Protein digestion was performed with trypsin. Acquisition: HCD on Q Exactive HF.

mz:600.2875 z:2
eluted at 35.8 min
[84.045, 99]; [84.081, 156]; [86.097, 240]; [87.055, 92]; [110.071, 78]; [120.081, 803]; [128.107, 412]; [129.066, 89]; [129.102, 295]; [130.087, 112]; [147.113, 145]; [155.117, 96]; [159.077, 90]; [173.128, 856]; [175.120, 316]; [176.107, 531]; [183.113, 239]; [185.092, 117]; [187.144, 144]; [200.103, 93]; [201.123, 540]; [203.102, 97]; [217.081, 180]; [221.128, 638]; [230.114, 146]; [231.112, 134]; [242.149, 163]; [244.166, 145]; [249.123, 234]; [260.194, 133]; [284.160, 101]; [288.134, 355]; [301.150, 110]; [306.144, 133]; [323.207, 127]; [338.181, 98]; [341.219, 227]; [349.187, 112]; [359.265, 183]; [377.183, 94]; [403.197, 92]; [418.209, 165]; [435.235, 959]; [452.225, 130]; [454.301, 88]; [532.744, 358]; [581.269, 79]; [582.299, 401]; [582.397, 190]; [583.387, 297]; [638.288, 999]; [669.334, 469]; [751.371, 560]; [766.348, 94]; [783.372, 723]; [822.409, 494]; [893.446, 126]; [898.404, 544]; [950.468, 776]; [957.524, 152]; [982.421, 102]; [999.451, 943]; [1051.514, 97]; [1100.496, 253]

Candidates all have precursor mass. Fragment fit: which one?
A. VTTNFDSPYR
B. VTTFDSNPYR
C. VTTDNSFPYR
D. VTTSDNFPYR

Choice C, VTTDNSFPYR.

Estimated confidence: firm
Peak assignments: 175.120 = y1; 338.181 = y2; 435.235 = y3; 582.299 = y4; 669.334 = y5; 783.372 = y6; 898.404 = y7; 999.451 = y8; 1100.496 = y9; 201.123 = b2; 418.209 = y3-NH3; 766.348 = y6-NH3; 982.421 = y8-NH3; 183.113 = b2-H2O; 284.160 = b3-H2O; 173.128 = a2; 185.092 = internal-TT-H2O; 203.102 = internal-TT; 217.081 = internal-TD; 87.055 = N immonium; 120.081 = F immonium